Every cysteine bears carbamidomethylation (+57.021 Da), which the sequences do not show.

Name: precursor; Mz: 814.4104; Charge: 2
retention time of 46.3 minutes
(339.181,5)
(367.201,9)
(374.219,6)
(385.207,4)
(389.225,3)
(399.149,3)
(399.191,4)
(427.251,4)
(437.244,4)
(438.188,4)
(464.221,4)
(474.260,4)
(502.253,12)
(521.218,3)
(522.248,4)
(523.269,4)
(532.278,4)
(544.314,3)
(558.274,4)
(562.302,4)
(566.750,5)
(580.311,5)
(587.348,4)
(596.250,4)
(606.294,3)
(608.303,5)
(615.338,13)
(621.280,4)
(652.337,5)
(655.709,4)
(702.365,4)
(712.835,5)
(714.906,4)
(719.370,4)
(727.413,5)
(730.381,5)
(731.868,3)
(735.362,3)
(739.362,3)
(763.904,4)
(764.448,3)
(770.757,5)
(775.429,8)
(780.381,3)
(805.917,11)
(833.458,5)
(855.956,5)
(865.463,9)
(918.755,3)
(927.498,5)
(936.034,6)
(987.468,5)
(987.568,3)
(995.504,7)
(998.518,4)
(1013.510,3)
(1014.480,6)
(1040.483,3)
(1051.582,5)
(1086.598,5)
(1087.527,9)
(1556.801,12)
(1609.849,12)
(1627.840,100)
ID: APFWLSSSQTGVYGK
Certainty: 0.90
Mods: none; Theoretical neutral mass: 1626.8042 Da; Precursor error: +1.3 ppm; Intensity explained: 47%; Bond coverage: 6 of 14; Observed mass: 1626.806 Da; Stretches of unproven order: F3-W4, S7-V12, Y13-K15
Peak labels:
367.20,y3+
1013.51,y10+
730.38,y13++
1556.80,y14+
502.25,b4+
615.34,b5+
702.37,b6+
735.36,y7-NH3+
995.50,y10-H2O+
987.47,b9-NH3+
1087.53,b10-H2O+
474.26,a4+
805.92,precursor-NH3++
1627.84,precursor+

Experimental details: Material from Arabidopsis thaliana was analysed. The study seeks proteins that interact with the kinase BSK1 in Arabidopsis. The digest was prepared with trypsin. MS/MS on timsTOF Pro, fragmentation by CID.